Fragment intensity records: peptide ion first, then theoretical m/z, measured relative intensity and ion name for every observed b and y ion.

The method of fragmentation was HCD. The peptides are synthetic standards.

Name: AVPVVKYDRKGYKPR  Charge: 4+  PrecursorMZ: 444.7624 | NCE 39
m=136.589;h=2 = y2++
m=171.113;h=28 = b2+
m=175.119;h=36 = y1+
m=272.172;h=32 = y2+
m=302.187;h=1 = y7+++
m=310.679;h=1 = y5++
m=374.727;h=2 = y6++
m=394.884;h=1 = y9+++
m=400.267;h=6 = y3+
m=436.747;h=2 = b8++
m=437.582;h=12 = y10+++
m=452.777;h=48 = y7++
m=470.605;h=12 = y11+++
m=503.628;h=7 = y12+++
m=510.291;h=13 = y8++
m=535.979;h=11 = y13+++
m=563.330;h=3 = y4+
m=591.823;h=75 = y9++
m=620.352;h=12 = y5+
m=655.870;h=91 = y10++
m=688.888;h=2 = b12++
m=705.404;h=100 = y11++
m=748.446;h=10 = y6+
m=754.938;h=38 = y12++
m=904.548;h=1 = y7+
m=1028.589;h=1 = b9+

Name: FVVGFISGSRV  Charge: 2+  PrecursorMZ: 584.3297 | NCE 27
m=118.086;h=4 = y1+
m=247.144;h=60 = b2+
m=346.213;h=9 = b3+
m=383.216;h=4 = y7++
m=403.234;h=6 = b4+
m=418.241;h=11 = y4+
m=461.261;h=8 = y9++
m=505.273;h=44 = y5+
m=550.302;h=6 = b5+
m=618.357;h=37 = y6+
m=765.425;h=22 = y7+
m=822.447;h=82 = y8+
m=921.515;h=100 = y9+
m=1020.584;h=4 = y10+

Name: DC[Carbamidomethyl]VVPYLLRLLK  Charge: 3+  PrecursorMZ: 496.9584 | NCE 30
m=147.113;h=4 = y1+
m=260.197;h=1 = y2+
m=276.065;h=22 = b2+
m=373.281;h=1 = y3+
m=375.133;h=6 = b3+
m=378.279;h=1 = y6++
m=459.810;h=3 = y7++
m=474.202;h=1 = b4+
m=508.337;h=100 = y8++
m=529.382;h=2 = y4+
m=557.871;h=29 = y9++
m=571.254;h=1 = b5+
m=607.405;h=8 = y10++
m=642.466;h=6 = y5+
m=687.421;h=1 = y11++
m=755.550;h=10 = y6+
m=918.614;h=9 = y7+
m=1015.666;h=16 = y8+

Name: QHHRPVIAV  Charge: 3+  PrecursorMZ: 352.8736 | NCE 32
m=118.086;h=100 = y1+
m=189.123;h=25 = y2+
m=266.125;h=16 = b2+
m=280.146;h=5 = b4++
m=328.672;h=8 = b5++
m=378.207;h=39 = b6++
m=403.184;h=6 = b3+
m=434.749;h=9 = b7++
m=470.267;h=3 = b8++
m=559.285;h=7 = b4+
m=656.338;h=2 = b5+
m=755.406;h=17 = b6+
m=868.490;h=5 = b7+

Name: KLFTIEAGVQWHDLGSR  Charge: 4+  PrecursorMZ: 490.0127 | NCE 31
m=175.119;h=12 = y1+
m=242.186;h=4 = b2+
m=262.151;h=2 = y2+
m=319.172;h=27 = y3+
m=342.675;h=28 = y6++
m=389.255;h=14 = b3+
m=432.257;h=52 = y4+
m=435.714;h=34 = y7++
m=490.302;h=83 = b4+
m=499.744;h=35 = y8++
m=547.283;h=59 = y5+
m=549.278;h=20 = y9++
m=577.789;h=100 = y10++
m=603.386;h=71 = b5+
m=613.307;h=95 = y11++
m=677.829;h=32 = y12++
m=684.342;h=100 = y6+
m=732.429;h=34 = b6+
m=860.488;h=10 = b8+
m=870.422;h=85 = y7+
m=998.480;h=34 = y8+

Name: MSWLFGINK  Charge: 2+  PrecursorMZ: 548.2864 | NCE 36
m=147.113;h=15 = y1+
m=219.080;h=21 = b2+
m=261.156;h=96 = y2+
m=374.240;h=16 = y3+
m=405.159;h=12 = b3+
m=431.261;h=64 = y4+
m=578.330;h=100 = y5+
m=691.414;h=64 = y6+
m=877.493;h=24 = y7+
m=964.525;h=27 = y8+

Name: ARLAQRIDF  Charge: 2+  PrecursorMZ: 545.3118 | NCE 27
m=166.086;h=4 = y1+
m=228.146;h=5 = b2+
m=281.113;h=7 = y2+
m=348.717;h=8 = b6++
m=405.259;h=4 = b7++
m=462.772;h=100 = b8++
m=550.298;h=1 = y4+
m=678.357;h=2 = y5+
m=749.394;h=7 = y6+
m=862.478;h=15 = y7+

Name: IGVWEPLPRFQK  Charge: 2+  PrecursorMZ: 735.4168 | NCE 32
m=147.113;h=2 = y1+
m=171.113;h=6 = b2+
m=270.181;h=8 = b3+
m=275.171;h=1 = y2+
m=422.240;h=1 = y3+
m=443.269;h=10 = y7++
m=456.261;h=7 = b4+
m=507.790;h=1 = y8++
m=578.341;h=1 = y4+
m=585.303;h=10 = b5+
m=600.830;h=4 = y9++
m=650.364;h=1 = y10++
m=675.394;h=16 = y5+
m=678.875;h=3 = y11++
m=682.356;h=1 = b6+
m=788.478;h=3 = y6+
m=795.440;h=1 = b7+
m=885.531;h=100 = y7+
m=1014.573;h=21 = y8+
m=1048.594;h=1 = b9+
m=1200.652;h=12 = y9+
m=1299.721;h=1 = y10+
m=1323.721;h=1 = b11+
m=1356.742;h=2 = y11+